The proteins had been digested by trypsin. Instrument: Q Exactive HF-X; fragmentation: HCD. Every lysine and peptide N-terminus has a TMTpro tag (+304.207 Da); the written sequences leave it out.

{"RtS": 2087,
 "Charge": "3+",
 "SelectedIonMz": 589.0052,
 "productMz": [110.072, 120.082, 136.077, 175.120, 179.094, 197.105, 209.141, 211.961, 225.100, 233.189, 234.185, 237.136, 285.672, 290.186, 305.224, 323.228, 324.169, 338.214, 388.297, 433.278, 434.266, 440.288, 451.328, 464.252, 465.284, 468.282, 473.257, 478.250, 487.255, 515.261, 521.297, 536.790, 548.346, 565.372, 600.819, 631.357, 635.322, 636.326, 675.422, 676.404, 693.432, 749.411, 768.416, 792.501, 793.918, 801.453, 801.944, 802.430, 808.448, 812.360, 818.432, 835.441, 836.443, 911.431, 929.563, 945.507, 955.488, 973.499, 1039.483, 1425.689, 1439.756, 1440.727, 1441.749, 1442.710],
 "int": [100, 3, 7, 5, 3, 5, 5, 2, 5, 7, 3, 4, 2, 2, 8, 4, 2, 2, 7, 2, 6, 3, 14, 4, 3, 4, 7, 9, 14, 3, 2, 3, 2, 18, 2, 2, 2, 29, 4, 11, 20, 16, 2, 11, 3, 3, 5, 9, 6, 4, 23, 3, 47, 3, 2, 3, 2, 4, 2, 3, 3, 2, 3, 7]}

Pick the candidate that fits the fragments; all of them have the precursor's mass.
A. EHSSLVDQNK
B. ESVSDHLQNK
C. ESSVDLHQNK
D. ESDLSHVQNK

The answer is D. How many b and y ions does each candidate match? 7 for A, 7 for B, 7 for C and 15 for D.

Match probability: 99%
What each peak is:
* 110.072 = imm(H)
* 197.105 = int SH-CO
* 209.141 = int HV-CO
* 225.100 = int SH
* 237.136 = int HV
* 324.169 = int SHV
* 434.266 = b1
* 451.328 = y1
* 465.284 = y5 2+
* 478.250 = b6-H2O 2+
* 487.255 = b6 2+
* 521.297 = b2
* 536.790 = b7 2+
* 548.346 = y2-NH3
* 565.372 = y2
* 600.819 = b8 2+
* 636.326 = b3
* 675.422 = y3-H2O
* 676.404 = y3-NH3
* 693.432 = y3
* 749.411 = b4
* 792.501 = y4
* 808.448 = a5
* 818.432 = b5-H2O
* 836.443 = b5
* 929.563 = y5
* 945.507 = a6
* 955.488 = b6-H2O
* 973.499 = b6